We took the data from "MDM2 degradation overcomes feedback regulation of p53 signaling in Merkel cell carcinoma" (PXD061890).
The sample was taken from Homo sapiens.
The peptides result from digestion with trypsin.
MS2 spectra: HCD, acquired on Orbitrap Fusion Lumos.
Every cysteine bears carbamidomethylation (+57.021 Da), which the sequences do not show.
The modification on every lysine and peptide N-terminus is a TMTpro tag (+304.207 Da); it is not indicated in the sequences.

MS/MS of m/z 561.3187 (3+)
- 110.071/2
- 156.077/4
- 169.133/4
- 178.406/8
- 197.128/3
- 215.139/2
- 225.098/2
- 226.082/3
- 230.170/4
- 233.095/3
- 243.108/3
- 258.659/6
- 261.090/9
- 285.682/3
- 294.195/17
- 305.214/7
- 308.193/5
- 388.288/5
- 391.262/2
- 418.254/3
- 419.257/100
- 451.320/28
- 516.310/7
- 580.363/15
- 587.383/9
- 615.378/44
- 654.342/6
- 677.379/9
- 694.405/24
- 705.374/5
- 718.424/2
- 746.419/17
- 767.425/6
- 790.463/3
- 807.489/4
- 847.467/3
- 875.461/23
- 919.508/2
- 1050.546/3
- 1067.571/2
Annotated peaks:
m/z 451.320: y1 +K
m/z 580.363: y2 +E
m/z 694.405: y3 +N
m/z 807.489: y4 +L
m/z 1067.571: y6 +ME
m/z 419.257: b1 +N
m/z 516.310: b2 +P
m/z 615.378: b3 +V
m/z 746.419: b4 +M
m/z 875.461: b5 +E
m/z 677.379: y3-NH3
m/z 790.463: y4-NH3
m/z 919.508: y5-NH3
m/z 1050.546: y6-NH3
m/z 391.262: a1
m/z 587.383: a3
m/z 718.424: a4
m/z 847.467: a5
m/z 169.133: int. PV-CO
m/z 197.128: int. PV
m/z 233.095: int. ME-CO
m/z 261.090: int. ME
m/z 305.214: tag ion
Suggested sequence: NPVMELNEK
Certainty: 99%
Modified residues: only the fixed ones
Precursor error: -1.4 ppm
Share of listed intensity explained: 80%
Bond coverage: 8 of 8
Neutral mass: 1680.934 Da